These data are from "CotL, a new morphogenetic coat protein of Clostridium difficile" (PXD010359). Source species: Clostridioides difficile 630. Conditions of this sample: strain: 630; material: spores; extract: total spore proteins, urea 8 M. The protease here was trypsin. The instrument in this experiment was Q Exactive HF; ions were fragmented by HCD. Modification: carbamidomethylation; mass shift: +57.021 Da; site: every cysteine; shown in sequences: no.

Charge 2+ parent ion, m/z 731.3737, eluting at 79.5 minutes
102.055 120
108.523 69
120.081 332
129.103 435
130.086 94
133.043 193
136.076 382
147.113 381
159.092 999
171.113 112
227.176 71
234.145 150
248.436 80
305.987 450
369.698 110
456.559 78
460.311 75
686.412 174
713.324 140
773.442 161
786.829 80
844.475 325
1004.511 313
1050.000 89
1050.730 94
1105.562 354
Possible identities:
1. LGWTCASPEILSK: 99%
Modified residues: only the fixed ones | Molecular formula: C65H104N16O20S | Bond coverage: 9 of 12 | Organism: Clostridioides difficile | Order not fixed by the main ion series: L1-G2, P8-E9
Peak identities: {"imm W": 159.09, "y1-H2O": 129.10, "y1": 147.11, "y10": 1105.56, "y8": 844.48, "y9": 1004.51, "imm C(cam)": 133.04, "y6": 686.41, "y7": 773.44, "y2": 234.15, "imm E": 102.06, "b2": 171.11, "y1-NH3": 130.09, "y4": 460.31, "int IL": 227.18}